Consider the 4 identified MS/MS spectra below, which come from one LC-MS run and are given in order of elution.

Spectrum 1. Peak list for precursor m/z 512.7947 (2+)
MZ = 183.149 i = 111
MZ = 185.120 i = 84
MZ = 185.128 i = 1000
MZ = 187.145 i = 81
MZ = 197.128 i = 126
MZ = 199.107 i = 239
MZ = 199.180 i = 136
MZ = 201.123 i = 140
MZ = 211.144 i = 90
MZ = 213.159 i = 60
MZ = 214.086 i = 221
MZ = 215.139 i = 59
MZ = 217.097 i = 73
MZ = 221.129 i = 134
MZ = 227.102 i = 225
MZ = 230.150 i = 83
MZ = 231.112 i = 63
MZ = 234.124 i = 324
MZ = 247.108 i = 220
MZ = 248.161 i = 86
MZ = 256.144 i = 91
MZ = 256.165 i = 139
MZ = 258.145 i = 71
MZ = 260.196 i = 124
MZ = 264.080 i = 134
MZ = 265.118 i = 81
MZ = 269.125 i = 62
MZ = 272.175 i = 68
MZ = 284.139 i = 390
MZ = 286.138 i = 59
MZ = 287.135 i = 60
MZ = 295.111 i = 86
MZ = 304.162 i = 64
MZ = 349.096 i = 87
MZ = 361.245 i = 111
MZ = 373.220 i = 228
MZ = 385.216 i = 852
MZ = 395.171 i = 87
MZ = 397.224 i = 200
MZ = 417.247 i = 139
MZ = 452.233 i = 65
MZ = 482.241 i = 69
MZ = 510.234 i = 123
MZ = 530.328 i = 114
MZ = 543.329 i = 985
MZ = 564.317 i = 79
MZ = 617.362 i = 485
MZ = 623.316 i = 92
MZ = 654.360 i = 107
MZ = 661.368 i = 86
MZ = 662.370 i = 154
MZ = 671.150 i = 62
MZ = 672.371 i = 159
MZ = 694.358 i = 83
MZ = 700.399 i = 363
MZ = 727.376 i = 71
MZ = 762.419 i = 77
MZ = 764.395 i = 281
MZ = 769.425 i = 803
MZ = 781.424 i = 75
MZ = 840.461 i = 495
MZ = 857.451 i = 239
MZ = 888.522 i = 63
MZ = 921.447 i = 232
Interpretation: ALAPEPWIK (confidence 99%)
Chemical formula: C50H77N11O12
Share of listed intensity explained: 42%
Source protein: FtsQ protein, putative (CT0032, Q8KGD6)
Residues: 111-119
Fragment ions:
MZ = 183.149 i = 111 id = unknown
MZ = 185.120 i = 84 id = unknown
MZ = 185.128 i = 1000 id = b2
MZ = 187.145 i = 81 id = unknown
MZ = 197.128 i = 126 id = unknown
MZ = 199.107 i = 239 id = unknown
MZ = 199.180 i = 136 id = unknown
MZ = 201.123 i = 140 id = unknown
MZ = 211.144 i = 90 id = unknown
MZ = 213.159 i = 60 id = unknown
MZ = 214.086 i = 221 id = unknown
MZ = 215.139 i = 59 id = unknown
MZ = 217.097 i = 73 id = unknown
MZ = 221.129 i = 134 id = unknown
MZ = 227.102 i = 225 id = unknown
MZ = 230.150 i = 83 id = unknown
MZ = 231.112 i = 63 id = unknown
MZ = 234.124 i = 324 id = unknown
MZ = 247.108 i = 220 id = unknown
MZ = 248.161 i = 86 id = unknown
MZ = 256.144 i = 91 id = unknown
MZ = 256.165 i = 139 id = b3
MZ = 258.145 i = 71 id = unknown
MZ = 260.196 i = 124 id = y2
MZ = 264.080 i = 134 id = unknown
MZ = 265.118 i = 81 id = unknown
MZ = 269.125 i = 62 id = unknown
MZ = 272.175 i = 68 id = unknown
MZ = 284.139 i = 390 id = unknown
MZ = 286.138 i = 59 id = unknown
MZ = 287.135 i = 60 id = unknown
MZ = 295.111 i = 86 id = unknown
MZ = 304.162 i = 64 id = unknown
MZ = 349.096 i = 87 id = unknown
MZ = 361.245 i = 111 id = unknown
MZ = 373.220 i = 228 id = unknown
MZ = 385.216 i = 852 id = y6^2
MZ = 395.171 i = 87 id = unknown
MZ = 397.224 i = 200 id = internal PWI
MZ = 417.247 i = 139 id = unknown
MZ = 452.233 i = 65 id = unknown
MZ = 482.241 i = 69 id = unknown
MZ = 510.234 i = 123 id = internal PEPW
MZ = 530.328 i = 114 id = unknown
MZ = 543.329 i = 985 id = y4
MZ = 564.317 i = 79 id = unknown
MZ = 617.362 i = 485 id = unknown
MZ = 623.316 i = 92 id = internal PEPWI
MZ = 654.360 i = 107 id = y5-18
MZ = 661.368 i = 86 id = unknown
MZ = 662.370 i = 154 id = unknown
MZ = 671.150 i = 62 id = unknown
MZ = 672.371 i = 159 id = y5
MZ = 694.358 i = 83 id = unknown
MZ = 700.399 i = 363 id = unknown
MZ = 727.376 i = 71 id = unknown
MZ = 762.419 i = 77 id = unknown
MZ = 764.395 i = 281 id = unknown
MZ = 769.425 i = 803 id = y6
MZ = 781.424 i = 75 id = unknown
MZ = 840.461 i = 495 id = y7
MZ = 857.451 i = 239 id = unknown
MZ = 888.522 i = 63 id = unknown
MZ = 921.447 i = 232 id = unknown
Likely also present: NFM[+15.9949]SLLER [z=2] - y2 304.16, y3 417.25, y4 530.33, y5 617.36, y6 764.40

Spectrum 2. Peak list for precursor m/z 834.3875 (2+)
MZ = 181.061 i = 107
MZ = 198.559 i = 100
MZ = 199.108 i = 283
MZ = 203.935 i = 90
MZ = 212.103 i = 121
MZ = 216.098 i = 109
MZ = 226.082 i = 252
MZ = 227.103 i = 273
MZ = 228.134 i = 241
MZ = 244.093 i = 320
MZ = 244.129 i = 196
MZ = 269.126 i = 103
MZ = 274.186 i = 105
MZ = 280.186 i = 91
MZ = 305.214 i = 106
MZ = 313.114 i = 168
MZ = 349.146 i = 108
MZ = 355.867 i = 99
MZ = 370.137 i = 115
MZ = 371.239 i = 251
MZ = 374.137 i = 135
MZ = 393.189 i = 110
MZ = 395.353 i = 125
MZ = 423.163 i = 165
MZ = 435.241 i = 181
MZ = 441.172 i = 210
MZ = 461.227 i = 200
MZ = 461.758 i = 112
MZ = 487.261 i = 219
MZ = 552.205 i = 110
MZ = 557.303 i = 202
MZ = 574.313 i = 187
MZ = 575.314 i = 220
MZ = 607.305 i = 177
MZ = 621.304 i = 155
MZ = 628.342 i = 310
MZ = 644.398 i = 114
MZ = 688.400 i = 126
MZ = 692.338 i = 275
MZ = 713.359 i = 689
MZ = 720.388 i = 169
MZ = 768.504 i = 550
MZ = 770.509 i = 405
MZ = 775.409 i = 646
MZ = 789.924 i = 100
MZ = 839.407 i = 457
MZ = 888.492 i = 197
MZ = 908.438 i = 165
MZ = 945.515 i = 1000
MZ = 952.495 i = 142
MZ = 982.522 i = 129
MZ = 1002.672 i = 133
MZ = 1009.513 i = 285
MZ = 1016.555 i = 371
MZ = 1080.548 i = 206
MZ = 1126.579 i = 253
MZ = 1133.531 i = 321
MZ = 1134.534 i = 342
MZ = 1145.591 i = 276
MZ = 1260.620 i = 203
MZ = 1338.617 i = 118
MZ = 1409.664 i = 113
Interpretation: AGTGGDEAGLFAADLM[+15.9949]R (confidence 90%)
Chemical formula: C69H110N20O26S
Share of listed intensity explained: 40%
Source protein: Peptide chain release factor 1 (prfA, Q8KG45)
Residues: 116-132
Fragment ions:
MZ = 181.061 i = 107 id = unknown
MZ = 198.559 i = 100 id = unknown
MZ = 199.108 i = 283 id = unknown
MZ = 203.935 i = 90 id = unknown
MZ = 212.103 i = 121 id = b3-18
MZ = 216.098 i = 109 id = unknown
MZ = 226.082 i = 252 id = unknown
MZ = 227.103 i = 273 id = unknown
MZ = 228.134 i = 241 id = unknown
MZ = 244.093 i = 320 id = unknown
MZ = 244.129 i = 196 id = unknown
MZ = 269.126 i = 103 id = b4-18
MZ = 274.186 i = 105 id = unknown
MZ = 280.186 i = 91 id = unknown
MZ = 305.214 i = 106 id = unknown
MZ = 313.114 i = 168 id = unknown
MZ = 349.146 i = 108 id = unknown
MZ = 355.867 i = 99 id = unknown
MZ = 370.137 i = 115 id = unknown
MZ = 371.239 i = 251 id = y3-64
MZ = 374.137 i = 135 id = unknown
MZ = 393.189 i = 110 id = unknown
MZ = 395.353 i = 125 id = unknown
MZ = 423.163 i = 165 id = unknown
MZ = 435.241 i = 181 id = y3
MZ = 441.172 i = 210 id = b6-18
MZ = 461.227 i = 200 id = unknown
MZ = 461.758 i = 112 id = unknown
MZ = 487.261 i = 219 id = unknown
MZ = 552.205 i = 110 id = unknown
MZ = 557.303 i = 202 id = y5-64
MZ = 574.313 i = 187 id = unknown
MZ = 575.314 i = 220 id = unknown
MZ = 607.305 i = 177 id = unknown
MZ = 621.304 i = 155 id = y5
MZ = 628.342 i = 310 id = y6-64
MZ = 644.398 i = 114 id = unknown
MZ = 688.400 i = 126 id = unknown
MZ = 692.338 i = 275 id = y6
MZ = 713.359 i = 689 id = unknown
MZ = 720.388 i = 169 id = unknown
MZ = 768.504 i = 550 id = unknown
MZ = 770.509 i = 405 id = unknown
MZ = 775.409 i = 646 id = y7-64
MZ = 789.924 i = 100 id = unknown
MZ = 839.407 i = 457 id = y7
MZ = 888.492 i = 197 id = y8-64
MZ = 908.438 i = 165 id = unknown
MZ = 945.515 i = 1000 id = y9-64
MZ = 952.495 i = 142 id = y8
MZ = 982.522 i = 129 id = unknown
MZ = 1002.672 i = 133 id = unknown
MZ = 1009.513 i = 285 id = y9
MZ = 1016.555 i = 371 id = y10-64
MZ = 1080.548 i = 206 id = y10
MZ = 1126.579 i = 253 id = unknown
MZ = 1133.531 i = 321 id = unknown
MZ = 1134.534 i = 342 id = unknown
MZ = 1145.591 i = 276 id = y11-64
MZ = 1260.620 i = 203 id = y12-64
MZ = 1338.617 i = 118 id = unknown
MZ = 1409.664 i = 113 id = unknown

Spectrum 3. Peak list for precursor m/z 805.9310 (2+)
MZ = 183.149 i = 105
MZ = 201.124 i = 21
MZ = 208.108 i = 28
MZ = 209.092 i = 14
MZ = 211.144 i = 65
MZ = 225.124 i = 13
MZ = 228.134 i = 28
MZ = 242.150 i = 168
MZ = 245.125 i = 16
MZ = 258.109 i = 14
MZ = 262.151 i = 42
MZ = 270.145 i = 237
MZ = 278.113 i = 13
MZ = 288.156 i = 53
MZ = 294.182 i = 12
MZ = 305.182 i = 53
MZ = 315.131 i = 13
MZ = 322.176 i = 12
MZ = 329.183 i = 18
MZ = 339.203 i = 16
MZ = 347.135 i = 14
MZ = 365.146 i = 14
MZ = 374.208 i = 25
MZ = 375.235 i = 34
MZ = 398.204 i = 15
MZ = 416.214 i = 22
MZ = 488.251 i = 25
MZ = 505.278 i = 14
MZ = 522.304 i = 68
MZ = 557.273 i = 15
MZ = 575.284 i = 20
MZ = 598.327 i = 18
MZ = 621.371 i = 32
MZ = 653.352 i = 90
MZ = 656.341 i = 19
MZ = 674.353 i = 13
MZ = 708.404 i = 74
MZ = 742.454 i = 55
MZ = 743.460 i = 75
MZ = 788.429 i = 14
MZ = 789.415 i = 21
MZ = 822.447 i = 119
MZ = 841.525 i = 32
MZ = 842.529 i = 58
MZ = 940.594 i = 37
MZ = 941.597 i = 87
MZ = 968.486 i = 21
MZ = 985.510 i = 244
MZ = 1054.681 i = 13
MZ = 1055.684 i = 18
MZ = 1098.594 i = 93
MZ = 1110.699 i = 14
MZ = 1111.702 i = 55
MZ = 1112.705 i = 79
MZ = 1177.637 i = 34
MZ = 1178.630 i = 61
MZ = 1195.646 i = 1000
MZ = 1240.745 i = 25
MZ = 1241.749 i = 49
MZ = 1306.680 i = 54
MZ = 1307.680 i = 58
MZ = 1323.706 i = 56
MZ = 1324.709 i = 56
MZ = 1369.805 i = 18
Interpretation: SSIQPIYNSVFLSR (confidence 99%)
Chemical formula: C73H115N19O22
Share of listed intensity explained: 78%
Source protein: Uncharacterized protein (CT1314, Q8KCU6)
Residues: 184-197
Fragment ions:
MZ = 183.149 i = 105 id = internal PI-28
MZ = 201.124 i = 21 id = internal SI
MZ = 208.108 i = 28 id = unknown
MZ = 209.092 i = 14 id = unknown
MZ = 211.144 i = 65 id = internal PI
MZ = 225.124 i = 13 id = unknown
MZ = 228.134 i = 28 id = unknown
MZ = 242.150 i = 168 id = internal IQ
MZ = 245.125 i = 16 id = y2-17
MZ = 258.109 i = 14 id = unknown
MZ = 262.151 i = 42 id = y2
MZ = 270.145 i = 237 id = b3-18
MZ = 278.113 i = 13 id = internal YN
MZ = 288.156 i = 53 id = b3
MZ = 294.182 i = 12 id = unknown
MZ = 305.182 i = 53 id = unknown
MZ = 315.131 i = 13 id = unknown
MZ = 322.176 i = 12 id = unknown
MZ = 329.183 i = 18 id = internal SIQ
MZ = 339.203 i = 16 id = internal IQP
MZ = 347.135 i = 14 id = internal YNS-18
MZ = 365.146 i = 14 id = internal YNS
MZ = 374.208 i = 25 id = internal PIY
MZ = 375.235 i = 34 id = y3
MZ = 398.204 i = 15 id = b4-18
MZ = 416.214 i = 22 id = b4
MZ = 488.251 i = 25 id = internal PIYN
MZ = 505.278 i = 14 id = y4-17
MZ = 522.304 i = 68 id = y4
MZ = 557.273 i = 15 id = unknown
MZ = 575.284 i = 20 id = internal PIYNS
MZ = 598.327 i = 18 id = y10^2
MZ = 621.371 i = 32 id = y5
MZ = 653.352 i = 90 id = y11-18^2
MZ = 656.341 i = 19 id = unknown
MZ = 674.353 i = 13 id = internal PIYNSV
MZ = 708.404 i = 74 id = y6
MZ = 742.454 i = 55 id = unknown
MZ = 743.460 i = 75 id = unknown
MZ = 788.429 i = 14 id = unknown
MZ = 789.415 i = 21 id = b7
MZ = 822.447 i = 119 id = y7
MZ = 841.525 i = 32 id = unknown
MZ = 842.529 i = 58 id = unknown
MZ = 940.594 i = 37 id = unknown
MZ = 941.597 i = 87 id = unknown
MZ = 968.486 i = 21 id = y8-17
MZ = 985.510 i = 244 id = y8
MZ = 1054.681 i = 13 id = unknown
MZ = 1055.684 i = 18 id = unknown
MZ = 1098.594 i = 93 id = y9
MZ = 1110.699 i = 14 id = unknown
MZ = 1111.702 i = 55 id = unknown
MZ = 1112.705 i = 79 id = unknown
MZ = 1177.637 i = 34 id = y10-18
MZ = 1178.630 i = 61 id = y10-17
MZ = 1195.646 i = 1000 id = y10
MZ = 1240.745 i = 25 id = unknown
MZ = 1241.749 i = 49 id = unknown
MZ = 1306.680 i = 54 id = y11-17
MZ = 1307.680 i = 58 id = y11-17 iso1
MZ = 1323.706 i = 56 id = y11
MZ = 1324.709 i = 56 id = y11 iso1
MZ = 1369.805 i = 18 id = unknown

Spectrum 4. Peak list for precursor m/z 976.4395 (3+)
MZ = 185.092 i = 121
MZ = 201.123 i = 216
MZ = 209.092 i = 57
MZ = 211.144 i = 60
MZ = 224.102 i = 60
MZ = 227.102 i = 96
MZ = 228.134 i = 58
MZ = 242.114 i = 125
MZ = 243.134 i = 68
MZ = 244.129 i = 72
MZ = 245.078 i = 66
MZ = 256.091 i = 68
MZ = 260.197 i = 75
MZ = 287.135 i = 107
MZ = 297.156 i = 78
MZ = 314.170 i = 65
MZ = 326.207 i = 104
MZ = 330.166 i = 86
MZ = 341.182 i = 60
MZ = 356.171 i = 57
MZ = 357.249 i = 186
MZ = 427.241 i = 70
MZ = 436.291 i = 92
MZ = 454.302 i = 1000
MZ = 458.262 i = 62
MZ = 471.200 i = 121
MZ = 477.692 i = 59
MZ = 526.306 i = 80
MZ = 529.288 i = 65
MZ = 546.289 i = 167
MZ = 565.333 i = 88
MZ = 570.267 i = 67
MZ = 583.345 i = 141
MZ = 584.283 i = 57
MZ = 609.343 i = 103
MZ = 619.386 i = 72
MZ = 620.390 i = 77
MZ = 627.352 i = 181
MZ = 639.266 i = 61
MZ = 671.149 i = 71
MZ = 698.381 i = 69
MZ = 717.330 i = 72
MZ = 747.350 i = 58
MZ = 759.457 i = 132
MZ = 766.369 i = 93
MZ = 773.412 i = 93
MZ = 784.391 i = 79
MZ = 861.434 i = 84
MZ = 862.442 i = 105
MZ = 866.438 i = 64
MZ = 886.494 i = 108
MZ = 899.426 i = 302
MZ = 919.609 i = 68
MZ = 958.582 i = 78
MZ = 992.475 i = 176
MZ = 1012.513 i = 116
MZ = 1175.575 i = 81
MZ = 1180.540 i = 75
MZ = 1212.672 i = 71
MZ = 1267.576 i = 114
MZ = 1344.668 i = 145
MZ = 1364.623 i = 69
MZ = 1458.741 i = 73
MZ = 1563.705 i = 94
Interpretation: SLEVFAHDIYGDTDPSGMMYDEPPIK (confidence 99%)
Chemical formula: C130H191N29O44S2
Share of listed intensity explained: 56%
Source protein: Putative arsenical pump-driving ATPase (CT1945, Q46366)
Residues: 296-321
Fragment ions:
MZ = 185.092 i = 121 id = internal PS
MZ = 201.123 i = 216 id = b2
MZ = 209.092 i = 57 id = internal EP-18
MZ = 211.144 i = 60 id = internal PI
MZ = 224.102 i = 60 id = internal PSG-18
MZ = 227.102 i = 96 id = internal EP
MZ = 228.134 i = 58 id = unknown
MZ = 242.114 i = 125 id = internal PSG
MZ = 243.134 i = 68 id = internal LE
MZ = 244.129 i = 72 id = unknown
MZ = 245.078 i = 66 id = internal DE
MZ = 256.091 i = 68 id = unknown
MZ = 260.197 i = 75 id = y2
MZ = 287.135 i = 107 id = unknown
MZ = 297.156 i = 78 id = unknown
MZ = 314.170 i = 65 id = unknown
MZ = 326.207 i = 104 id = unknown
MZ = 330.166 i = 86 id = b3
MZ = 341.182 i = 60 id = unknown
MZ = 356.171 i = 57 id = internal FAH
MZ = 357.249 i = 186 id = y3
MZ = 427.241 i = 70 id = unknown
MZ = 436.291 i = 92 id = y4-18
MZ = 454.302 i = 1000 id = y4
MZ = 458.262 i = 62 id = unknown
MZ = 471.200 i = 121 id = internal FAHD
MZ = 477.692 i = 59 id = unknown
MZ = 526.306 i = 80 id = unknown
MZ = 529.288 i = 65 id = unknown
MZ = 546.289 i = 167 id = unknown
MZ = 565.333 i = 88 id = y5-18
MZ = 570.267 i = 67 id = unknown
MZ = 583.345 i = 141 id = y5
MZ = 584.283 i = 57 id = unknown
MZ = 609.343 i = 103 id = unknown
MZ = 619.386 i = 72 id = unknown
MZ = 620.390 i = 77 id = unknown
MZ = 627.352 i = 181 id = unknown
MZ = 639.266 i = 61 id = unknown
MZ = 671.149 i = 71 id = unknown
MZ = 698.381 i = 69 id = unknown
MZ = 717.330 i = 72 id = unknown
MZ = 747.350 i = 58 id = unknown
MZ = 759.457 i = 132 id = unknown
MZ = 766.369 i = 93 id = unknown
MZ = 773.412 i = 93 id = unknown
MZ = 784.391 i = 79 id = b7
MZ = 861.434 i = 84 id = y7
MZ = 862.442 i = 105 id = unknown
MZ = 866.438 i = 64 id = unknown
MZ = 886.494 i = 108 id = unknown
MZ = 899.426 i = 302 id = b8
MZ = 919.609 i = 68 id = unknown
MZ = 958.582 i = 78 id = unknown
MZ = 992.475 i = 176 id = y8
MZ = 1012.513 i = 116 id = b9
MZ = 1175.575 i = 81 id = b10
MZ = 1180.540 i = 75 id = y10
MZ = 1212.672 i = 71 id = unknown
MZ = 1267.576 i = 114 id = y11
MZ = 1344.668 i = 145 id = unknown
MZ = 1364.623 i = 69 id = y12
MZ = 1458.741 i = 73 id = unknown
MZ = 1563.705 i = 94 id = b14

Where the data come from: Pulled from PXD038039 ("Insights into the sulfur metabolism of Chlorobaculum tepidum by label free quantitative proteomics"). The biological material was derived from Chlorobaculum tepidum TLS. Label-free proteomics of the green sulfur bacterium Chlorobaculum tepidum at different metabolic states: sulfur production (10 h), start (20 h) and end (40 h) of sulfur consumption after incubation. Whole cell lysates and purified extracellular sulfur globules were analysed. Conditions of this sample: material: whole cell lysate; time: 40 hours post incubation. Protease: trypsin. Dissociation method: HCD.